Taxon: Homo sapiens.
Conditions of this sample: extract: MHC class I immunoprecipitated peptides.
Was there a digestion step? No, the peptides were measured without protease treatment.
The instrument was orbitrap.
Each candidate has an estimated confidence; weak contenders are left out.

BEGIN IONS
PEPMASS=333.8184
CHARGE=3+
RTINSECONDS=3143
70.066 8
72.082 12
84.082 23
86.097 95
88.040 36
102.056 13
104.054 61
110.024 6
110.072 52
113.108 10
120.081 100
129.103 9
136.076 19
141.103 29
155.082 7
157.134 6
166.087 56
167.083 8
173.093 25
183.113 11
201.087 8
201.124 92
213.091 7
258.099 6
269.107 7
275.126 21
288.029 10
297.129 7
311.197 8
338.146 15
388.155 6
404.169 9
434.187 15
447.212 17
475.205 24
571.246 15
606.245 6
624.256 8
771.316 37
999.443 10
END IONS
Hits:
1. DLAEHHMF: 0.99
Molecular formula: C44H62N12O13S
Precursor mass error: +5.4 ppm
Explained intensity: 72%
Cleavages seen: 4 of 7
Organism: Homo sapiens
Stretches of unproven order: D1-E4
Peak identities: immonium F (120.081), immonium L/I (86.097), a2 (201.124), immonium M (104.054), y1 (166.087), immonium H (110.072), a1 (88.040), internal AE-CO (173.093), internal AEHH (475.205), internal HH (275.126), y3 (434.187), y4 (571.246), internal AEH (338.146), immonium E (102.056), precursor (999.443), internal EHH (404.169), internal AE (201.087), internal HM (269.107), y2 (297.129)